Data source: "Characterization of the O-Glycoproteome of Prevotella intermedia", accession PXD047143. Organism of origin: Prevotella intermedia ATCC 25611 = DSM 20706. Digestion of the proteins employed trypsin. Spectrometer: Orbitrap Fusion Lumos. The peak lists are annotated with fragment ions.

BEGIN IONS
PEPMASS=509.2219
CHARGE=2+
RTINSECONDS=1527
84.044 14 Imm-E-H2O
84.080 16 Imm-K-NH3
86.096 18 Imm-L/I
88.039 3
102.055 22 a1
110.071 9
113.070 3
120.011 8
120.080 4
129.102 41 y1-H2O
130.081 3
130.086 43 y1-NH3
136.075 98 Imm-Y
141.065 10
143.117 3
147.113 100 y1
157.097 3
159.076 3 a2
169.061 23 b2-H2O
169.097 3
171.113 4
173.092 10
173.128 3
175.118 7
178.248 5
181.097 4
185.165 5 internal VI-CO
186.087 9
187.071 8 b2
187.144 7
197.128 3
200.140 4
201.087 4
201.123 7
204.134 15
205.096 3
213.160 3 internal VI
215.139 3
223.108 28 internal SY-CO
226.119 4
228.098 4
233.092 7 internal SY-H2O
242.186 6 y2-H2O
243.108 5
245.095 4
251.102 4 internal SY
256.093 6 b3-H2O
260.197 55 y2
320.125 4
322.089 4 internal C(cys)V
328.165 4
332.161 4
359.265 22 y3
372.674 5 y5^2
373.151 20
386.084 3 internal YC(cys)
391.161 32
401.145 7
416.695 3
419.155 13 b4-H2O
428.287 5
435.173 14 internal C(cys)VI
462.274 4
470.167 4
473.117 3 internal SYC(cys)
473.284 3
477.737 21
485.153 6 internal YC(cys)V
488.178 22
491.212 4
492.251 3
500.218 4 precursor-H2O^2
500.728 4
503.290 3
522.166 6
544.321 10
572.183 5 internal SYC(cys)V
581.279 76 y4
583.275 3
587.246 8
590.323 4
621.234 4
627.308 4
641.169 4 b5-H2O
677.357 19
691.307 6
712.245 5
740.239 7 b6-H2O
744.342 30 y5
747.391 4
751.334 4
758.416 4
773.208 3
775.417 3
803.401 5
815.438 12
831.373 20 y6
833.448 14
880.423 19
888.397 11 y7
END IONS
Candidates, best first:
  EGSYC(cys)VIK, probability 90%
Mods: cysteinylation on C5 | Formula: C42H68N10O15S2 | Theoretical neutral mass: 1016.4307 Da | Matched intensity: 62% | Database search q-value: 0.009 | Protein: Large ribosomal subunit protein uL2 (rplB, A0A0S3UJG9) | Residues: 168-175 | Organism: Prevotella intermedia